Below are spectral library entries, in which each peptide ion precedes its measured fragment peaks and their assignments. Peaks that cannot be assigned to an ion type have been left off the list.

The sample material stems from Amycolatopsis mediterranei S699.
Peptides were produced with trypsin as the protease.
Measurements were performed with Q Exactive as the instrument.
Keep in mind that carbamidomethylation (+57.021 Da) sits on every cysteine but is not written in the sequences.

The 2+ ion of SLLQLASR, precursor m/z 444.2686
mz:84.04 ab:11 (imm Q-NH3)
mz:86.10 ab:100 (imm L/I)
mz:101.07 ab:4 (imm Q)
mz:157.13 ab:3 (internal-LA-CO)
mz:158.09 ab:2 (y1-NH3+)
mz:173.13 ab:88 (a2+)
mz:175.12 ab:17 (y1+)
mz:185.13 ab:4 (internal-LA)
mz:201.12 ab:41 (b2+)
mz:242.15 ab:19 (internal-LQ)
mz:262.15 ab:3 (y2+)
mz:278.66 ab:3 (y5-H2O++)
mz:314.21 ab:3 (b3+)
mz:333.19 ab:20 (y3+)
mz:446.27 ab:44 (y4+)
mz:557.30 ab:8 (y5-NH3+)
mz:574.33 ab:53 (y5+)
mz:670.39 ab:2 (y6-NH3+)
mz:687.41 ab:50 (y6+)
Confidence: very high, 99%

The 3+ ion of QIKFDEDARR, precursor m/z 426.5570
mz:101.07 ab:5 (a1+)
mz:102.05 ab:8 (imm E)
mz:112.09 ab:7 (imm R-NH3)
mz:120.08 ab:28 (imm F)
mz:158.09 ab:7 (y1-NH3+)
mz:175.12 ab:38 (y1+)
mz:201.63 ab:100 (y3++)
mz:214.15 ab:11 (a2+)
mz:224.14 ab:8 (b2-H2O+)
mz:242.15 ab:3 (b2+)
mz:259.14 ab:8 (y4++)
mz:323.67 ab:26 (y5++)
mz:381.18 ab:10 (y6++)
mz:420.55 ab:30 (p-H2O+++)
mz:454.71 ab:35 (y7++)
mz:474.23 ab:6 (b8++)
mz:509.76 ab:3 (y8-H2O++)
mz:510.25 ab:6 (y8-NH3++)
mz:518.76 ab:52 (y8++)
mz:575.30 ab:15 (y9++)
mz:858.39 ab:7 (b7-H2O+)
Confidence: very high, 99%

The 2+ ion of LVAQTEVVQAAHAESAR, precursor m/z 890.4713
mz:185.16 ab:34 (a2+)
mz:200.10 ab:14 (internal-AQ)
mz:213.16 ab:45 (b2+)
mz:330.17 ab:10 (internal-TEV)
mz:412.25 ab:16 (b4+)
mz:533.26 ab:27 (y5+)
mz:670.32 ab:49 (y6+)
mz:741.36 ab:51 (y7+)
mz:748.87 ab:10 (y14++)
mz:784.39 ab:47 (y15++)
mz:812.39 ab:44 (y8+)
mz:940.45 ab:67 (y9+)
mz:1039.53 ab:100 (y10+)
mz:1138.60 ab:58 (y11+)
mz:1267.62 ab:50 (y12+)
mz:1368.67 ab:45 (y13+)
Confidence: very high, 99%

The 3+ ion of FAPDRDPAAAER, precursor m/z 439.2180
mz:102.06 ab:3 (imm E)
mz:120.08 ab:94 (imm F)
mz:158.09 ab:4 (y1-NH3+)
mz:175.12 ab:22 (y1+)
mz:191.12 ab:36 (a2+)
mz:219.11 ab:13 (b2+)
mz:287.13 ab:2 (y2-NH3+)
mz:307.67 ab:2 (y6++)
mz:366.51 ab:3 (y10+++)
mz:369.19 ab:3 (internal-PDR)
mz:375.20 ab:7 (y3+)
mz:443.23 ab:16 (y8++)
mz:446.24 ab:18 (y4+)
mz:484.21 ab:19 (internal-PDRD)
mz:500.74 ab:9 (y9++)
mz:517.27 ab:4 (y5+)
mz:540.76 ab:7 (y10-NH3++)
mz:549.27 ab:100 (y10++)
mz:581.27 ab:2 (internal-PDRDP)
mz:584.79 ab:13 (y11++)
mz:614.33 ab:33 (y6+)
mz:652.30 ab:4 (internal-PDRDPA)
Confidence: very high, 99%

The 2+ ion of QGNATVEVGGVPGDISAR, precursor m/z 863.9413
mz:175.12 ab:6 (y1+)
mz:283.10 ab:15 (b3-NH3+)
mz:300.13 ab:17 (b3+)
mz:353.16 ab:4 (b4-H2O+)
mz:354.14 ab:6 (b4-NH3+)
mz:371.17 ab:5 (b4+)
mz:446.27 ab:24 (y4+)
mz:454.20 ab:6 (b5-H2O+)
mz:455.19 ab:6 (b5-NH3+)
mz:472.21 ab:5 (b5+)
mz:553.27 ab:7 (b6-H2O+)
mz:554.25 ab:6 (b6-NH3+)
mz:682.31 ab:7 (b7-H2O+)
mz:683.30 ab:7 (b7-NH3+)
mz:698.34 ab:4 (y7-NH3+)
mz:700.31 ab:4 (b7+)
mz:715.37 ab:92 (y7+)
mz:781.38 ab:5 (b8-H2O+)
mz:854.93 ab:36 (p-H2O++)
mz:871.46 ab:20 (y9+)
mz:928.48 ab:100 (y10+)
mz:1027.55 ab:47 (y11+)
mz:1138.58 ab:6 (y12-H2O+)
mz:1156.60 ab:64 (y12+)
mz:1255.66 ab:33 (y13+)
mz:1356.70 ab:24 (y14+)
Confidence: very high, 99%